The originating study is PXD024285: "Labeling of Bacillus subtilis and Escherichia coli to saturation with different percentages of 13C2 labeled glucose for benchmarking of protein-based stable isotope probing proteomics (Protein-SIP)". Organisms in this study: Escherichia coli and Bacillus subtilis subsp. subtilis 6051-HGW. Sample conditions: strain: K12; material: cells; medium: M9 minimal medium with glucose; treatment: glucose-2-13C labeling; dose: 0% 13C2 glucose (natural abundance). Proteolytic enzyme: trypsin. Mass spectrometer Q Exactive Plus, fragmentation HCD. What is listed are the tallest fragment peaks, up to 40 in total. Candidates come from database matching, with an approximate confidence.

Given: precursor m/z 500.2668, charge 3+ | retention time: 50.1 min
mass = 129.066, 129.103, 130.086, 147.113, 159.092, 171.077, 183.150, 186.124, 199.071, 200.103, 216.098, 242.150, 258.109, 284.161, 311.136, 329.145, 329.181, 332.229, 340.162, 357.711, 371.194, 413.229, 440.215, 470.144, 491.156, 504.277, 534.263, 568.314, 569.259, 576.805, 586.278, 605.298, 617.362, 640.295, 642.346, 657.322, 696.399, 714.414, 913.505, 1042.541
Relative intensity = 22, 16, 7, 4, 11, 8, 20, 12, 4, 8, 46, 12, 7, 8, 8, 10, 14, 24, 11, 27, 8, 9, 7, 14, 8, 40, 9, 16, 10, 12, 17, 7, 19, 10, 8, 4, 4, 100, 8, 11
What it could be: {"TNLQEAQPLGN(+0.98)GKK": "98%"}
Molecular formula: C63H107N19O23
Share of listed intensity explained: 77%
Bond coverage: 10 of 13
Protein: Outer membrane porin F (ompF, P02931)
Organism: Escherichia coli
Observed mass: 1497.779 Da
Fragment matches: y1-H2O = 129.103, y1-NH3 = 130.086, y1 = 147.113, int(GK) = 186.124, b2-NH3 = 199.071, int(AQ) = 200.103, b2 = 216.098, int(LQ) = 242.150, int(QE) = 258.109, int(QEA-H2O) = 311.136, int(QEA) = 329.145, b3 = 329.181, y3 = 332.229, y7²⁺ = 357.711, int(LQE) = 371.194, y8-NH3²⁺ = 413.229, b4-NH3 = 440.215, y5 = 504.277, b5-NH3 = 569.259, y11-H2O²⁺ = 576.805, b5 = 586.278, y6 = 617.362, b6-NH3 = 640.295, y12²⁺ = 642.346, b6 = 657.322, y7 = 714.414, y9 = 913.505, y10 = 1042.541